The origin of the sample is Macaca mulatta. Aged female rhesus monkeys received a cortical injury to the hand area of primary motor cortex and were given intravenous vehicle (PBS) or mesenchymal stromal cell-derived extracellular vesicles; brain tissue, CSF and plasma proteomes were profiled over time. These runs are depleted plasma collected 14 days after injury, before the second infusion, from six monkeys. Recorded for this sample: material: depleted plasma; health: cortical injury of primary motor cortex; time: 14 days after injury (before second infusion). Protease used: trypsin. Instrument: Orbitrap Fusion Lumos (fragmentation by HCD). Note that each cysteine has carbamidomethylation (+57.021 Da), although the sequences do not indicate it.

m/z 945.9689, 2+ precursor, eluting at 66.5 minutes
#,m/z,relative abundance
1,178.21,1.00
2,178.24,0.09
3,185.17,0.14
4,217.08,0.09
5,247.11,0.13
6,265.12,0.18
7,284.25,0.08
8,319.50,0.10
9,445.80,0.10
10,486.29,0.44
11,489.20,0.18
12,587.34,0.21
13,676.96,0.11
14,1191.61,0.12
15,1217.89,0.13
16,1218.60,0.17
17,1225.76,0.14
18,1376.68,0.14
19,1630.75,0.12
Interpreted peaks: 185.17: a2, 486.29: y4, 587.34: y5, 1191.61: y10, 1376.68: y12
Possible peptides:
1. VIGNMGQTM[+15.9949]EQVTPELK [strong, 90%]
PTMs: oxidation on M9 | Mass error: +0.3 ppm | Matched intensity: 29% | Neutral mass: 1889.923 Da